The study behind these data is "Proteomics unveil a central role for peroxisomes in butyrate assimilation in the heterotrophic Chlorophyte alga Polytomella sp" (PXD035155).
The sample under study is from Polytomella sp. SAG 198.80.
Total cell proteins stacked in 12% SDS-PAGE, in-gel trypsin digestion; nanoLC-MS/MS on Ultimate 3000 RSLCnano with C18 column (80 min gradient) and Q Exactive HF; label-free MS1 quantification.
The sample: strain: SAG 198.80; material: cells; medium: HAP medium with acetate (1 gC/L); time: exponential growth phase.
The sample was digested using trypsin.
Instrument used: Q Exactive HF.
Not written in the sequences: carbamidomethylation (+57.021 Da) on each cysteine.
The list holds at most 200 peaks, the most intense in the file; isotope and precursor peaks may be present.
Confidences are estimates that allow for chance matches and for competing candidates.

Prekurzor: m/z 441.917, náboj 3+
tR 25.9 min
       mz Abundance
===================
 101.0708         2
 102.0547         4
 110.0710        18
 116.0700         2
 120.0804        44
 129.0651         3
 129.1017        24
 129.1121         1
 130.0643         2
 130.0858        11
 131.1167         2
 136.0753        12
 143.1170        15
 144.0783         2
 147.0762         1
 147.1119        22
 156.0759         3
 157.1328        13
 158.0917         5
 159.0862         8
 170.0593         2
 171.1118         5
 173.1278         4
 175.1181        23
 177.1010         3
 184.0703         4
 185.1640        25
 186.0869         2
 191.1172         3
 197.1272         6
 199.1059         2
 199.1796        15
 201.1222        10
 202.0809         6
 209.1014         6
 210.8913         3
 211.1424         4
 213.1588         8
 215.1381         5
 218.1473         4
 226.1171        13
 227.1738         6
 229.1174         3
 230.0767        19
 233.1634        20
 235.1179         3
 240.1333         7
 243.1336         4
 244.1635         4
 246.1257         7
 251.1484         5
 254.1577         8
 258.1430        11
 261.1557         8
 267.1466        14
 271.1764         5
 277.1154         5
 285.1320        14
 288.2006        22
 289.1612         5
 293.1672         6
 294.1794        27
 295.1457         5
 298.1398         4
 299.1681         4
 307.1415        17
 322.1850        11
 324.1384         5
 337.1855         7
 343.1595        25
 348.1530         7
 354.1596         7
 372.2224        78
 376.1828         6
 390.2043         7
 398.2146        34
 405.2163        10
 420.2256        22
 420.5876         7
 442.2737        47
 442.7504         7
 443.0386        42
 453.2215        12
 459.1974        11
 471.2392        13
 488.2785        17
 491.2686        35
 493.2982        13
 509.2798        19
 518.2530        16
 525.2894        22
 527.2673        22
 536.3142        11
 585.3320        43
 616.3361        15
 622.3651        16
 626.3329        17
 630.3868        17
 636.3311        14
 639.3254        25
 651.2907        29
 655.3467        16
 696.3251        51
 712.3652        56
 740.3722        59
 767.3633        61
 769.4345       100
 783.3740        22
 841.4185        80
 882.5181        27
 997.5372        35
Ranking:
* VLNDIFIHPQK	0.99
Formula: C62H98N16O16
Calculated mass: 1322.7347 Da
Backbone bonds with an ion: 9 of 10
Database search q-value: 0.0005
From protein: CAF17 C-terminal domain-containing protein (PPAR00522_LOCUS13783, A0A7S0V6Q6)
Order taken from the database: V1-L2
Matched peaks:
| m/z | ion |
|---|---|
| 101.0708 | immonium Q |
| 110.0710 | immonium H |
| 120.0804 | immonium F |
| 129.1017 | y1-18 |
| 130.0858 | y1-17 |
| 147.1119 | y1 |
| 185.1640 | a2 |
| 213.1588 | b2 |
| 258.1430 | y2-17 |
| 343.1595 | int. LND |
| 372.2224 | y3 |
| 376.1828 | int. DIF |
| 398.2146 | int. FIH |
| 491.2686 | y4-18 |
| 509.2798 | y4 |
| 525.2894 | b9^2+ |
| 622.3651 | y5 |
| 769.4345 | y6 |
| 882.5181 | y7 |
| 997.5372 | y8 |